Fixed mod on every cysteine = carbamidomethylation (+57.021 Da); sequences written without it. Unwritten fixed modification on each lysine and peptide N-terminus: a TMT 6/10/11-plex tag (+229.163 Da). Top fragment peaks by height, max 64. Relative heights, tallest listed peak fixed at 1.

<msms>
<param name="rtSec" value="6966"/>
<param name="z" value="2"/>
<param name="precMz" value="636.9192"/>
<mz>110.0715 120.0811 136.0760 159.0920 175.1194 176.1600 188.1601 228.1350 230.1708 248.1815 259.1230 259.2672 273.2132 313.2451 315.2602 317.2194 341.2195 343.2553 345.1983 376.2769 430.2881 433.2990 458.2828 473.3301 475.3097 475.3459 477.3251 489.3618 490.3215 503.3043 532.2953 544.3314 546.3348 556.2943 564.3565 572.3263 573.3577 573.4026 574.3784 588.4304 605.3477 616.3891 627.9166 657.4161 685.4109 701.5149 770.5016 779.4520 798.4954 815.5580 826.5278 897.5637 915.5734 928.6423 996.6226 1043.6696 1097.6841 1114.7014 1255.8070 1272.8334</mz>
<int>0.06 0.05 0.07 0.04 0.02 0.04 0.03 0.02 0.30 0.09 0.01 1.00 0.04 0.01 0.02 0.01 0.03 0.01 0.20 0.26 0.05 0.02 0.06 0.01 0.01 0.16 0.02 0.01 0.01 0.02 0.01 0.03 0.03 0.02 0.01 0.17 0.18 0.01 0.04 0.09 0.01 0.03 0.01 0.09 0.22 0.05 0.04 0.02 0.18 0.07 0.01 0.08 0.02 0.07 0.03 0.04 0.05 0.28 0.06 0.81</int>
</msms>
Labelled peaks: 376.2769 = y1+ +K, 475.3459 = y2+ +V, 588.4304 = y3+ +I, 701.5149 = y4+ +L, 815.5580 = y5+ +N, 928.6423 = y6+ +I, 345.1983 = b1+ +D, 458.2828 = b2+ +I, 572.3263 = b3+ +N, 685.4109 = b4+ +L, 798.4954 = b5+ +I, 897.5637 = b6+ +V, 430.2881 = a2+, 544.3314 = a3+, 657.4161 = a4+, 770.5016 = a5+, 627.9166 = precursor-H2O++, 1272.8334 = precursor+, 341.2195 = internal INL, 230.1708 = cleaved tag
Top hit: DINLIVK
ID confidence: very strong, 99%
Not ruled out: nothing close
Molecular formula: C53[13C]8H107N11[15N]2O15 | Monoisotopic mass: 1271.8219 Da | Error: +1.6 ppm | Share of listed intensity explained: 54% | Bond coverage: 6 of 6 | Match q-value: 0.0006 | Species: Bacillus subtilis | Stretches of unproven order: none

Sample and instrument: Species sampled: Bacillus subtilis PY79. Recorded for this sample: strain: PY79; material: mature spores; extract: high pH reversed-phase peptide fraction; fraction: 5. Proteins were subjected to digestion with trypsin. For these measurements the instrument was Orbitrap Fusion.